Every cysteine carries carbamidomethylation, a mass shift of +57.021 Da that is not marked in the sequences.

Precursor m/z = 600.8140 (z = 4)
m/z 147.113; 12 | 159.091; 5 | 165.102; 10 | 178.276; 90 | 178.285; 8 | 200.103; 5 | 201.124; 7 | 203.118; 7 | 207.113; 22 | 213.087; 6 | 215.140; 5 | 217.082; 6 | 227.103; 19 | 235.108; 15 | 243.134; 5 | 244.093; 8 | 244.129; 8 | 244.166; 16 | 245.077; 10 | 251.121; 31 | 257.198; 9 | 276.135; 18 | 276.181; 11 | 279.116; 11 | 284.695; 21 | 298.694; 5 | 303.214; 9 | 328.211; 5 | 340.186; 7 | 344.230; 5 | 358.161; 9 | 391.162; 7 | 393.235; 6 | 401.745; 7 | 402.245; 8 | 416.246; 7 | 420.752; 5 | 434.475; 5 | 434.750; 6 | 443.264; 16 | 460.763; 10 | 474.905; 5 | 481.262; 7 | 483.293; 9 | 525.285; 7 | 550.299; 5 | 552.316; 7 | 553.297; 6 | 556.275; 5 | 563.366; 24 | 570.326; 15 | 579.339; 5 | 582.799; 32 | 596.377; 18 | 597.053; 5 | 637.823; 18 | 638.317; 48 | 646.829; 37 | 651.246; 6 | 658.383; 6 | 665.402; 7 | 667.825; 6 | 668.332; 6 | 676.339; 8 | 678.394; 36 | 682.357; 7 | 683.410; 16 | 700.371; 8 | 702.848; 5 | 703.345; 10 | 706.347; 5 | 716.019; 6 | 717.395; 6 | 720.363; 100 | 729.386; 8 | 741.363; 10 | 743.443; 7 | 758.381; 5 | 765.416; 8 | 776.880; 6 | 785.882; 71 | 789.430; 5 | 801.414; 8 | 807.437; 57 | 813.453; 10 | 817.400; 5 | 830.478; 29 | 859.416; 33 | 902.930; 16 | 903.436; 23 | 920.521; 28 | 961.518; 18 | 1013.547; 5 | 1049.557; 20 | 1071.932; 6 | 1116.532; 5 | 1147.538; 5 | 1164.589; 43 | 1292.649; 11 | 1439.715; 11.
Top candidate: KKPEISFMFQDEIEDFLRK [99%]
PTMs: none | Precursor mass error: +3.1 ppm | Explained intensity: 69% | Order not fixed by the main ion series: P3-E4, F16-L17
Annotated peaks: {"y(11)^2+": 720.36, "y(12)^2+": 785.88, "y(6)": 807.44, "y(10)-NH3^2+": 638.32, "y(9)": 1164.59, "y(10)^2+": 646.83, "y(5)": 678.39, "y(13)^2+": 859.42, "y(9)^2+": 582.80, "FM-CO internal": 251.12, "b(7)": 830.48, "y(7)": 920.52, "y(4)": 563.37, "y(14)^2+ M+1": 903.44, "SF-CO internal": 207.11, "y(8)": 1049.56, "PE internal": 227.10, "b(8)": 961.52, "y(10)-H2O^2+": 637.82, "b(5)": 596.38, "FQ internal": 276.14, "y(14)^2+": 902.93, "b(6)": 683.41, "SF internal": 235.11, "y(1)": 147.11, "y(10)": 1292.65, "y(11)": 1439.72, "FM internal": 279.12, "b(7)-NH3": 813.45, "DE internal": 245.08, "y(7)^2+": 460.76, "b(2)": 257.20, "b(4)": 483.29, "y(2)": 303.21, "DEI internal": 358.16, "QD internal": 244.09, "b(11)^2+": 676.34, "PEI internal": 340.19, "FQD internal": 391.16, "b(8)^2+": 481.26, "b(6)-H2O": 665.40, "IS internal": 201.12, "y(8)^2+": 525.29, "y(12)-H2O^2+": 776.88, "b(11)-NH3^2+ M+1": 668.33, "DE-CO internal": 217.08, "b(11)-NH3^2+": 667.83, "EI internal": 243.13, "y(6)-H2O": 789.43, "EI-CO internal": 215.14, "b(5)^2+": 298.69}

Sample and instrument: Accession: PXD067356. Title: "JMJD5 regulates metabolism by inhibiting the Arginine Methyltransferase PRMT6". The study covers Homo sapiens and Mus musculus. The sample: genotype: JMJD5 wild type. Cleaved with trypsin. Setup: Orbitrap Fusion Lumos, HCD.